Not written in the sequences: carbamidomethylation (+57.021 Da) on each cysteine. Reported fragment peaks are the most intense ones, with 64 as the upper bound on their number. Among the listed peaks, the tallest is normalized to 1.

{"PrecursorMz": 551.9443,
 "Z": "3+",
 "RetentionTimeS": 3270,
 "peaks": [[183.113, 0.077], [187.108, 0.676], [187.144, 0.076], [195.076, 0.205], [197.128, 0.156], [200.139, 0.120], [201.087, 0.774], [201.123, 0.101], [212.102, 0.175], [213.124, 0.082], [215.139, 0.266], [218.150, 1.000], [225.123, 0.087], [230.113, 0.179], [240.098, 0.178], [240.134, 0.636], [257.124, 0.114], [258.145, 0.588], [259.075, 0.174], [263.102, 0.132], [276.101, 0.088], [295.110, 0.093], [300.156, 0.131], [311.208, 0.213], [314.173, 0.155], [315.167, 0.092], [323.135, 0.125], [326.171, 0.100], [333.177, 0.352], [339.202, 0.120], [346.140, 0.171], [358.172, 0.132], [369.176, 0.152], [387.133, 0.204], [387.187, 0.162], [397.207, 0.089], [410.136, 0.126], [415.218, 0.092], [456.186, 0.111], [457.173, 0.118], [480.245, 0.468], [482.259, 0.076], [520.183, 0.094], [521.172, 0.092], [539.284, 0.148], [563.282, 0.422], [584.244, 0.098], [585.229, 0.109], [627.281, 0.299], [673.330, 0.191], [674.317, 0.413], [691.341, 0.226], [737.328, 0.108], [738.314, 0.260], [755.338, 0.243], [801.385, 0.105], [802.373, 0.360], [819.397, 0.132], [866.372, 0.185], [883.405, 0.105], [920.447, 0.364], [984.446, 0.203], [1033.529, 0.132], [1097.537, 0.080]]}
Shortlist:
1) GLSVAELTQQM(ox)FDAK: 0.99
Formula: C71H116N18O25S; Monoisotopic mass: 1652.8080 Da; Error: +1.9 ppm; Bond coverage: 9 of 14; Observed mass: 1652.811 Da
Annotated peaks: 200.139 [y2-H2O] | 201.123 [y2-NH3] | 218.150 [y2] | 240.134 [b3-H2O] | 258.145 [b3] | 300.156 [internal-VAE] | 314.173 [internal-AEL] | 315.167 [y3-H2O] | 333.177 [y3] | 339.202 [b4-H2O] | 358.172 [internal-TQQ] | 387.187 [internal-SVAE] | 410.136 [internal-M(ox)FD] | 415.218 [internal-AELT] | 480.245 [y4] | 539.284 [b6-H2O] | 563.282 [y5-CH4SO] | 627.281 [y5] | 691.341 [y6-CH4SO] | 737.328 [y6-H2O] | 738.314 [y6-NH3] | 755.338 [y6] | 819.397 [y7-CH4SO] | 866.372 [y7-NH3] | 883.405 [y7] | 920.447 [y8-CH4SO] | 984.446 [y8] | 1033.529 [y9-CH4SO] | 1097.537 [y9]

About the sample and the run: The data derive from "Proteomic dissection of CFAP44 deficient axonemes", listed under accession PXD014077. Species of origin: Leishmania mexicana MHOM/GT/2001/U1103. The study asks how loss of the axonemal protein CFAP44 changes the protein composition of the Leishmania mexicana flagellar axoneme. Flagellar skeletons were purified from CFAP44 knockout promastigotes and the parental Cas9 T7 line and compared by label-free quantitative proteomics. The protein sample was treated with trypsin for digestion. Instrument and fragmentation method: Q Exactive, HCD.